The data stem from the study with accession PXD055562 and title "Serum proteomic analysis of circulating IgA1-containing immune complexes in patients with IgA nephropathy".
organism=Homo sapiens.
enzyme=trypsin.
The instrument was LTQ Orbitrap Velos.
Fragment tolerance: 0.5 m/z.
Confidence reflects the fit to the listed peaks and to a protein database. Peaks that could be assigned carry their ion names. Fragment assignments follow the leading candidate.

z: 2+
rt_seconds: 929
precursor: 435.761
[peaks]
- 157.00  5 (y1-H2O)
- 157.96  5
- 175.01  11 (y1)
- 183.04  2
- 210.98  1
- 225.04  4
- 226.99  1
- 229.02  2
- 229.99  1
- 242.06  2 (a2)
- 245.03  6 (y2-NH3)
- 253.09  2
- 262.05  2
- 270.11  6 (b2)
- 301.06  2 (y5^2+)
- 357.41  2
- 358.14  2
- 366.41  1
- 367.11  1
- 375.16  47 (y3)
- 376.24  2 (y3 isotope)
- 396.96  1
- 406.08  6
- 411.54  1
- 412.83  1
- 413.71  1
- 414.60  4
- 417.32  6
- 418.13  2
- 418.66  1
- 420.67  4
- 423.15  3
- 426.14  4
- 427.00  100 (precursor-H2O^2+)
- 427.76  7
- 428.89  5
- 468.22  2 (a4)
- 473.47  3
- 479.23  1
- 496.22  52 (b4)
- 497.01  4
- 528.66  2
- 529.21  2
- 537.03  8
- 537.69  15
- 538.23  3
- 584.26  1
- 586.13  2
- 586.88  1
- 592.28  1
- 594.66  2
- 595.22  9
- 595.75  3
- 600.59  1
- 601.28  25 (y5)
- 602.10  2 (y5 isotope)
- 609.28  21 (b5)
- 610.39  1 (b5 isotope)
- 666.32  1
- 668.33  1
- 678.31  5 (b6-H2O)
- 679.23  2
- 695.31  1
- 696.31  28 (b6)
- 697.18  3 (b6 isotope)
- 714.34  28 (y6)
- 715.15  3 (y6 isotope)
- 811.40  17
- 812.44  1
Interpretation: RLPEISR
Confidence: very high
Mods: none | Calculated mass: 869.5083 Da | Share of listed intensity explained: 69% | Bonds covered: 5 of 6 | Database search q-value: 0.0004 | Order not shown by the fragments: P3-E4